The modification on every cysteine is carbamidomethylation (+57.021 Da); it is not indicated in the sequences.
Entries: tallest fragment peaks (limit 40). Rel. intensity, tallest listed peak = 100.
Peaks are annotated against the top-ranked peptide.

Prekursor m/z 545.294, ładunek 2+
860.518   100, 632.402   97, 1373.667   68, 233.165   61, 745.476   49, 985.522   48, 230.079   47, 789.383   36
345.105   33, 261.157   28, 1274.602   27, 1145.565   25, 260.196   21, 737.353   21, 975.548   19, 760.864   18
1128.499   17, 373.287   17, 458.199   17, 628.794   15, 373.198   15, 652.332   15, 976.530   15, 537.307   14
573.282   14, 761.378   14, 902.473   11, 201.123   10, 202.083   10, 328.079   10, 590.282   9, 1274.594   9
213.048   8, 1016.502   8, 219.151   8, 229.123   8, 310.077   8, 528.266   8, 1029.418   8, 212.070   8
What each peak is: 260.196 y2 +LK, 373.287 y3 +I, 632.402 y6 +STA, 745.476 y7 +L, 860.518 y8 +D, 975.548 y9 +D, 230.079 b2 +ND, 345.105 b3 +D, 458.199 b4 +L, 212.070 b2-H2O, 213.048 b2-NH3, 328.079 b3-NH3, 202.083 a2, 201.123 int(LS)
Call: NDDLSTAILK [very high, 99%]
Modified residues: none
Calculated monoisotopic mass: 1088.5714 Da
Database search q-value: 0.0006
Measured neutral mass: 1088.573 Da
Order taken from the database: S5-A7, L9-K10

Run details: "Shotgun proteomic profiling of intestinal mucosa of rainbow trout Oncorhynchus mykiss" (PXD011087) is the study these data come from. Material from Oncorhynchus mykiss was analysed. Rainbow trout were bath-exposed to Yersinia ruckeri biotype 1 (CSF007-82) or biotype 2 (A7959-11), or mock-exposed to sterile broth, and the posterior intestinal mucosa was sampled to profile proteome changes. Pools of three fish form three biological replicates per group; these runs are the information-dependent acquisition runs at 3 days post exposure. Conditions of this sample: material: posterior intestinal mucosa; treatment: mock exposure (sterile tryptic soya broth); time: 3 days post exposure; extract: FASP tryptic digest. The protein sample was treated with trypsin for digestion. Data acquired on TripleTOF 5600.